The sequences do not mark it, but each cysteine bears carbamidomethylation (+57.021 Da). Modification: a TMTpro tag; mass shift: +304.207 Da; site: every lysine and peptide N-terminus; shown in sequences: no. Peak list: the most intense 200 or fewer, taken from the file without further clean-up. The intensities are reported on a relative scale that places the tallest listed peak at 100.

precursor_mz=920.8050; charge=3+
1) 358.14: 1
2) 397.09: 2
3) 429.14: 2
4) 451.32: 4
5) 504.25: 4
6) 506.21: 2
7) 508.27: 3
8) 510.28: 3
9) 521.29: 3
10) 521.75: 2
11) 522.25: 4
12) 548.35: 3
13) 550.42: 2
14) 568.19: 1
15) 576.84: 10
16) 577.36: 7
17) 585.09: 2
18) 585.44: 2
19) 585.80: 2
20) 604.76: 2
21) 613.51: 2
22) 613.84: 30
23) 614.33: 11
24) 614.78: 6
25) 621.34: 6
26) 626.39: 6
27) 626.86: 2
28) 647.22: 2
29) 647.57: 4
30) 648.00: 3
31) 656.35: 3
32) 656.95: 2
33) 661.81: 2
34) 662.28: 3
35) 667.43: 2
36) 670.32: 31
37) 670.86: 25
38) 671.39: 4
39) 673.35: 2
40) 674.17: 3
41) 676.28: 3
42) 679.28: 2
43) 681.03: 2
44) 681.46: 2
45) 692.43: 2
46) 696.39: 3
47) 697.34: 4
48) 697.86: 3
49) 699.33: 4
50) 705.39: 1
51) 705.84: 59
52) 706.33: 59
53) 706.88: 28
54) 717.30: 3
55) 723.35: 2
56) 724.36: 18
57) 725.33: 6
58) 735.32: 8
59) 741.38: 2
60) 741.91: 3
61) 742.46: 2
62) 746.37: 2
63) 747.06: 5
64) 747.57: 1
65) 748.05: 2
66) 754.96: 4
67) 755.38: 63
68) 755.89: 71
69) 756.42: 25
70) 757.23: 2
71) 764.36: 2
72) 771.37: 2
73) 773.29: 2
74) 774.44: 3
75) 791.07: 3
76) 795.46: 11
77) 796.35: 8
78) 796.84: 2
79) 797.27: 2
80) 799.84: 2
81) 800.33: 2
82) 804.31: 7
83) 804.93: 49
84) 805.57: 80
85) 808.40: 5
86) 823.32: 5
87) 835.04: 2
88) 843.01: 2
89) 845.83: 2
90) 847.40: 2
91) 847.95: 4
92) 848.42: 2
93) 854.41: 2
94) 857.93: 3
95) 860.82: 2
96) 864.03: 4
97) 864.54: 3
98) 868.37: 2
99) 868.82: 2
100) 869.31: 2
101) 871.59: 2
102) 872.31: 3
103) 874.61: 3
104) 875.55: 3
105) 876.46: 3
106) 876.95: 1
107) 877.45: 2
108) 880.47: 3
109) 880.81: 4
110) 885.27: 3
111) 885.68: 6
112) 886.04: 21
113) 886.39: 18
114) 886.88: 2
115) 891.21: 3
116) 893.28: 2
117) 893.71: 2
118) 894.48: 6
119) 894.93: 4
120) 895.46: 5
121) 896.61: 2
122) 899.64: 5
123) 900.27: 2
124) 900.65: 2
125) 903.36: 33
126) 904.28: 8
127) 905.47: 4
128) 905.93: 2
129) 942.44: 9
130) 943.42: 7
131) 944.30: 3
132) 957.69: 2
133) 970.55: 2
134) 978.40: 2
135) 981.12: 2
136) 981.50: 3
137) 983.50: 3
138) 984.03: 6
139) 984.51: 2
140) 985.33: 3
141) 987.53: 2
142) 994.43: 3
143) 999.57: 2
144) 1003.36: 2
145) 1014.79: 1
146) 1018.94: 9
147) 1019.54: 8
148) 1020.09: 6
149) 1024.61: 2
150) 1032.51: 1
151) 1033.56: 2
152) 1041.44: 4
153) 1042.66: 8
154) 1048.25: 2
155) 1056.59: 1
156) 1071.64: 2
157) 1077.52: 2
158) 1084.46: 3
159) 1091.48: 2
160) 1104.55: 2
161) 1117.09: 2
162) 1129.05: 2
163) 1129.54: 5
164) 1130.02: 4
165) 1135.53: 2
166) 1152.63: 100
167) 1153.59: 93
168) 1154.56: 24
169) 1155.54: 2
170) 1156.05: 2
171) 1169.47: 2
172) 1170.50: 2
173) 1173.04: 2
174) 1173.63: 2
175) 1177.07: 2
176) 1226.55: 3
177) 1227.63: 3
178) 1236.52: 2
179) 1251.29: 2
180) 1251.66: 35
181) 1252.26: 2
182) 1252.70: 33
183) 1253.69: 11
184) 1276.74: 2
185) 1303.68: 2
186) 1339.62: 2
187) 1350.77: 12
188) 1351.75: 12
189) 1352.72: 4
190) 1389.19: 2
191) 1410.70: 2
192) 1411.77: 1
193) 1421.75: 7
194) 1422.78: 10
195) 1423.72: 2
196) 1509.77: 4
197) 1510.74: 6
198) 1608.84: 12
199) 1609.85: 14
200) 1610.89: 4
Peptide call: SNLGM[Oxidation]AM[Oxidation]QGLAVVPLFAGYDVDR
Est. probability: 0.99
Alternatives: -
Chemical formula: C115[13C]7H195N29[15N]2O37S2
Intensity explained: 33%
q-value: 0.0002
Stretches of unproven order: S1-A6, M7-G9, P14-L15, F16-A17, G18-Y19, D20-R23
What each peak is: 504.25 (y4) | 576.84 (y10++) | 613.84 (b9++) | 626.39 (y11++) | 705.84 (b11++) | 724.36 (y6) | 725.33 (y6 M+1) | 755.38 (b12++) | 795.46 (y7 or a5) | 804.93 (b13++) | 876.46 (b6-H2O) | 894.48 (b6) | 942.44 (y8) | 943.42 (y8 M+1) | 1018.94 (b17++) | 1152.63 (y10) | 1226.55 (b9) | 1227.63 (b9 M+1) | 1251.66 (y11) | 1339.62 (b10) | 1350.77 (y12) | 1351.75 (y12 M+1) | 1421.75 (y13) | 1509.77 (b12) | 1608.84 (b13) | 1609.85 (b13 M+1)

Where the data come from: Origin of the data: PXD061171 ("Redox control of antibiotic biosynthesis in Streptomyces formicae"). The biological material was derived from Streptomyces formicae. Conditions of this sample: material: whole-cell biomass; medium: SFM agar; time: 5 days growth. Proteolysis: trypsin. MS/MS on Orbitrap Eclipse, fragmentation by CID. Fragment tolerance: 0.5 m/z.